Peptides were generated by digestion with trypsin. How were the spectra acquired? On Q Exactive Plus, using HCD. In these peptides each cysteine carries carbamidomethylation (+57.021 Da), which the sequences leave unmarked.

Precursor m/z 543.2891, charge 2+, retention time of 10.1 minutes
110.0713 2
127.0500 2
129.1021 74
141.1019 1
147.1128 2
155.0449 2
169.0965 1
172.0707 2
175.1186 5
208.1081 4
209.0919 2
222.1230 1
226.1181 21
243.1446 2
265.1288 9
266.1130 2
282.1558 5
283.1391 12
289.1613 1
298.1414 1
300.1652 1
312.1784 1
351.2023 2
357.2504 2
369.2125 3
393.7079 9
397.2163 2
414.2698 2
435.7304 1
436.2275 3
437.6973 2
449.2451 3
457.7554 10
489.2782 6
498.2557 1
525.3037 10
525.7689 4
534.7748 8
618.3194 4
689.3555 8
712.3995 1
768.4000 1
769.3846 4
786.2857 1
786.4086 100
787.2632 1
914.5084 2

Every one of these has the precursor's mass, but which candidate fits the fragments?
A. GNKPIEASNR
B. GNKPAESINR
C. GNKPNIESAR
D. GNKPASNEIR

B, which is GNKPAESINR. Looking at matched b and y ions, we get 10 for A, 12 for B, 9 for C and 10 for D.

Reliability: very strong
Assigned peaks:
786.4086 y7+
226.1181 b5-NH3++
283.1391 b3-NH3+
457.7554 y8++
393.7079 y7++
534.7748 parent-NH3++
689.3555 y6+
489.2782 y4+
282.1558 b3-H2O+
175.1186 y1+
618.3194 y5+
769.3846 y7-NH3+
449.2451 y8-NH3++
243.1446 internal-NK
172.0707 b2+
397.2163 b4+
914.5084 y8+
155.0449 b2-NH3+
141.1019 internal-PA-CO
300.1652 b3+
498.2557 internal-PAESI
289.1613 y2+
768.4000 y7-H2O+
298.1414 internal-PAE
169.0965 internal-PA